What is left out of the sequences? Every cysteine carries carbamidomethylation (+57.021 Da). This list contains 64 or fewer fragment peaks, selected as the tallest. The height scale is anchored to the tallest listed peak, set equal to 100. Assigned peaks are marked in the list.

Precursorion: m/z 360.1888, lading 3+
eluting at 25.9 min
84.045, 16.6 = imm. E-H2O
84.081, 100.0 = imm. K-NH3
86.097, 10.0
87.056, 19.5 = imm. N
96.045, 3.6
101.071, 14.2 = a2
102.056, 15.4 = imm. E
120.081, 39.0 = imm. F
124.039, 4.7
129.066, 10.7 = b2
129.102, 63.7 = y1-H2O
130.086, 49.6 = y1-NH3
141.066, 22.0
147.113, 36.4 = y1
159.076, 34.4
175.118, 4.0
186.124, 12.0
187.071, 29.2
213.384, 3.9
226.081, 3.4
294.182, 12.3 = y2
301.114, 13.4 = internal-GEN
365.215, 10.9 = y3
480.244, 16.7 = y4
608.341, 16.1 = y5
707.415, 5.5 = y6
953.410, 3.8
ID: AGENVKDAFK
Match confidence: 99%
Mods: none
Calculated mass: 1077.5455 Da
Precursor mass error: -0.8 ppm
Explained intensity: 77%
Backbone bonds with an ion: 7 of 9

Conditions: Biological source: Microbacterium sp. LEw-1055. Experimental condition: strain: Viu22. The peptides result from digestion with trypsin. Mass spectrometer: Q Exactive HF.